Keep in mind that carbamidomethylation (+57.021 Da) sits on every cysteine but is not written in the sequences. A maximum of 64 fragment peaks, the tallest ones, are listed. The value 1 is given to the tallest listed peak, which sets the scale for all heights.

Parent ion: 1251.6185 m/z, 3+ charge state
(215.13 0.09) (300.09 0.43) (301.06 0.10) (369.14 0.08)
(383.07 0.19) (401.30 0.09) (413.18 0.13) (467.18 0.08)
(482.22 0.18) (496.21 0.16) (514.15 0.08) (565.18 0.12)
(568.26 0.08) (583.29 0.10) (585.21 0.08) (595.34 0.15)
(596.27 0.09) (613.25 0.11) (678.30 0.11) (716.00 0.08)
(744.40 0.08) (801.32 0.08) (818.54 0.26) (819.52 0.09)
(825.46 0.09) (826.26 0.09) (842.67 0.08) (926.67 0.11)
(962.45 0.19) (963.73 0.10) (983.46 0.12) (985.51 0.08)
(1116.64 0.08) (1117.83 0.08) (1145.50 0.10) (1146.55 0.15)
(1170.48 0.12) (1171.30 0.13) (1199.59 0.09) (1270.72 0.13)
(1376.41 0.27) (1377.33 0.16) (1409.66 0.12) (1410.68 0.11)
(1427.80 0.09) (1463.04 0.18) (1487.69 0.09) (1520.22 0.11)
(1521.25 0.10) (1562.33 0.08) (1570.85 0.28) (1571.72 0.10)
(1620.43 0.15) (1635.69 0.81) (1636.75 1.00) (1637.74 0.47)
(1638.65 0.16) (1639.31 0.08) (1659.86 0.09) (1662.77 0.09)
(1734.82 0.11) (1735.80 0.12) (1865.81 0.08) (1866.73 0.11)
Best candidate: LGELTVTDATPDSLSLSWMVPEGQ(deam)FDHFLVQYR (70%)
Peak assignments: b3 at 300.09 | b4 at 413.18 | b5-H2O at 496.21 | b5 at 514.15 | y4 at 565.18 | b6-H2O at 595.34 | b6 at 613.25 | y5 at 678.30 | a8 at 801.32 | y6 at 825.46 | y7 at 962.45 | b10-H2O at 983.46 | y19++ at 1170.48 | y21++ at 1270.72 | y23++ at 1376.41 | y25++ at 1463.04 | y26++ at 1520.22 | y27++ at 1570.85 | y28++ at 1620.43 | b30-H2O++ or b30-NH3++ at 1635.69 | y13 at 1636.75 | y13 13C at 1637.74 | y14 at 1735.80 | y15 at 1866.73

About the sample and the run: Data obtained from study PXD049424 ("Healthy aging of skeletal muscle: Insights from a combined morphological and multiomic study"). Organism(s): Homo sapiens. Recorded for this sample: material: skeletal muscle biopsy; clinical group: healthy (no neuromuscular disorder); extract: whole tissue protein lysate, tryptic digest. The protease used was trypsin. Fragmentation by HCD; spectra measured on Orbitrap Fusion Lumos. Low-resolution MS/MS; allow 0.5 m/z on fragment masses.